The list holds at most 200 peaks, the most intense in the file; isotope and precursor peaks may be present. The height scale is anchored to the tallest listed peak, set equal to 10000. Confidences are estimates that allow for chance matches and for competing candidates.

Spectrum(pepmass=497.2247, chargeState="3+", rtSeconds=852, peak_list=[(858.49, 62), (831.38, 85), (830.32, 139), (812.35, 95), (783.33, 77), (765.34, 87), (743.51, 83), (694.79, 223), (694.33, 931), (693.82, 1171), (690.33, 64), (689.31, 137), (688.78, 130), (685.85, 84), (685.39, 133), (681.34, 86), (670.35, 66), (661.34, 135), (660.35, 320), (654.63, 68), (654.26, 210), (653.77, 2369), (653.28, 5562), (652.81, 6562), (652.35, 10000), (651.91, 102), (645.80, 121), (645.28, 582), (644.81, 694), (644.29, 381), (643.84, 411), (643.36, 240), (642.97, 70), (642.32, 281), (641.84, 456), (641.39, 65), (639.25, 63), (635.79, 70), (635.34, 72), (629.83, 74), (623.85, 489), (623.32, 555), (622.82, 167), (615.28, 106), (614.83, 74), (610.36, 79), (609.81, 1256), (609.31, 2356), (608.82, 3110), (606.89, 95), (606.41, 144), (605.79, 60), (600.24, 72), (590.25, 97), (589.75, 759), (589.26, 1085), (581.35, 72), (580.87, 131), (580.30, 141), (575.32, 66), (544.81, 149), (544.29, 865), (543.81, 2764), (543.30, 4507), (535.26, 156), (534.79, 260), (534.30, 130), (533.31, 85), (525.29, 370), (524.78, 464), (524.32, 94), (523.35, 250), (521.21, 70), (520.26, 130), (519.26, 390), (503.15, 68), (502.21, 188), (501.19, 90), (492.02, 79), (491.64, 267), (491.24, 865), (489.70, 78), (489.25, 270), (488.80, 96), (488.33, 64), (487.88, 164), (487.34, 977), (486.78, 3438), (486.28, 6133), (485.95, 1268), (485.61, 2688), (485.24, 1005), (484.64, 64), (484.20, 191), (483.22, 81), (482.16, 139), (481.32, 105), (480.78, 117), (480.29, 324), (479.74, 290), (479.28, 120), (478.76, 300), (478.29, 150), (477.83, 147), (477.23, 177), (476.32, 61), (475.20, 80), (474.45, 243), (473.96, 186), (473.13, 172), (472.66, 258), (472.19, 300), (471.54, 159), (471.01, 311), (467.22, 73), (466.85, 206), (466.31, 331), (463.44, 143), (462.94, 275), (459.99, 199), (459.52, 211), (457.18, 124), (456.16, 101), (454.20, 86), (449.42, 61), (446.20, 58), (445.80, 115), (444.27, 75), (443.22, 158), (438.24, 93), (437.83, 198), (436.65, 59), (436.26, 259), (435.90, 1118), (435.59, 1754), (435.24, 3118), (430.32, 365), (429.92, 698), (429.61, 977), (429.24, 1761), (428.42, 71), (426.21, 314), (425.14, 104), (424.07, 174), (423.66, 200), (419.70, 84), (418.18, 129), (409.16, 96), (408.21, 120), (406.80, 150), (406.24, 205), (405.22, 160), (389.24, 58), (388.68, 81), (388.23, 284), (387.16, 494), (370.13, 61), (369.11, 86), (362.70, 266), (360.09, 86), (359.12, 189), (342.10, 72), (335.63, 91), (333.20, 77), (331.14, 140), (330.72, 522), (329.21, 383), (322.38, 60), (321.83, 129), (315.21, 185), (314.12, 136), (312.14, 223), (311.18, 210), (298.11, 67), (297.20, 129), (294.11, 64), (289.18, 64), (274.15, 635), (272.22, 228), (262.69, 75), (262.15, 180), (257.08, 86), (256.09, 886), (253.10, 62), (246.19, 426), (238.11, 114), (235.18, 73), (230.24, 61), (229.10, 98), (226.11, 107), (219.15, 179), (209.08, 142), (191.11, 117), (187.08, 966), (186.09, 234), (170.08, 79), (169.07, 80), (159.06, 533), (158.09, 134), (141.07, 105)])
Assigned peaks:
159.06,a_2
187.08,b_2
246.19,a_3
256.09,b_3-H2O
274.15,b_3
387.16,b_4-H2O
426.21,y_4
435.24,y_12^3
486.28,y_9^2
519.26,b_5
520.26,b_5+i
523.35,y_5
524.32,y_5+i
543.30,y_10^2
608.82,y_11^2
652.35,y_12^2
660.35,y_6
661.34,y_6+i
Rank 1: GESMNPVDHPHGGR (confident)
Modifications: none
Error: -0.4 ppm
Cleavages seen: 7 of 13
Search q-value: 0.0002
Protein's organism: Bifidobacterium longum
Stretches of unproven order: G1-E2, P6-D8, H11-R14

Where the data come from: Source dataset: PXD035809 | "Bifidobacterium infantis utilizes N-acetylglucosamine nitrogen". The study's record names Bifidobacterium longum subsp. infantis and Bifidobacterium longum subsp. infantis ATCC 15697 = JCM 1222 = DSM 20088. Mid-exponential cell pellets, PBS-washed, lysed in SDS and sonicated; S-Trap reduction, alkylation and trypsin digestion; ZipTip C18 cleanup; Easy-nLC 1000 nanoLC on Orbitrap Fusion, label-free, PEAKS search with 15N as a variable modification. Sample conditions: strain: ATCC 15697 (UMA 272); material: cells; medium: modified MRS with L-cysteine 0.03% only; time: mid-exponential phase. The digestion used trypsin. Data acquired on Orbitrap Fusion. Fragment m/z values are accurate only to about 0.5.